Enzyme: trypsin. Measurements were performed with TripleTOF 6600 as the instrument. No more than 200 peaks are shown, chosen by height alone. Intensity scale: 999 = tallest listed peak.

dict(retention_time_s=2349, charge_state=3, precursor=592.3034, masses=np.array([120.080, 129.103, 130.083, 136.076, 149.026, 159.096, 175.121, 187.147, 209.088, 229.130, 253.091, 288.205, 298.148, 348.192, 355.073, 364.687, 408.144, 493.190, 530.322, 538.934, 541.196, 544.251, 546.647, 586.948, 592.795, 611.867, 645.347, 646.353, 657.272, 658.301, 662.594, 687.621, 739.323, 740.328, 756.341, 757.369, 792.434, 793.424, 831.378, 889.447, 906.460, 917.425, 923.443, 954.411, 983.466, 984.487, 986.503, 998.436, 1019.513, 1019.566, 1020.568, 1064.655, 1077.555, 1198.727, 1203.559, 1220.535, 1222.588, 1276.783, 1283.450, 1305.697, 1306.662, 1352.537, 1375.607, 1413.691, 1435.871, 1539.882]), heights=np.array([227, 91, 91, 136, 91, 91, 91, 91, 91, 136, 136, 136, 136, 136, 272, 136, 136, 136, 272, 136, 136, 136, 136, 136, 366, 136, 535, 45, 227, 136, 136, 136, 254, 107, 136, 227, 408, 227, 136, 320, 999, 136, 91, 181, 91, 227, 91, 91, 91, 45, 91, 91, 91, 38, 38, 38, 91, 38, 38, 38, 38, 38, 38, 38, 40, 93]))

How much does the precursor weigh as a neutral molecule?
That works out to 1773.888 Da: (m/z − 1.00728) × 3.

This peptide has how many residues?
It contains 15 residues.

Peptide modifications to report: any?
Nope.

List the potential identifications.
- VENQEGVINFDEILR [99%]

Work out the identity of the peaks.
120.080: F immonium
175.121: y1
288.205: y2
530.322: y4
645.347: y5
646.353: y5 isotope
657.272: b6
739.323: b7-NH3
740.328: b7-NH3 isotope
756.341: b7
792.434: y6
889.447: y7-NH3
906.460: y7
983.466: b9
1019.566: y8

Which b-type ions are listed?
b6, b7 and b9.

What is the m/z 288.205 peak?
m/z 288.205 corresponds to y2, i.e. the last 2 residues (LR), charge 1+.

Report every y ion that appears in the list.
y1, y2, y4, y5, y6, y7 and y8.

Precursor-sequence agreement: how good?
m/z calculated: 592.3039. Resulting error: -0.8 ppm.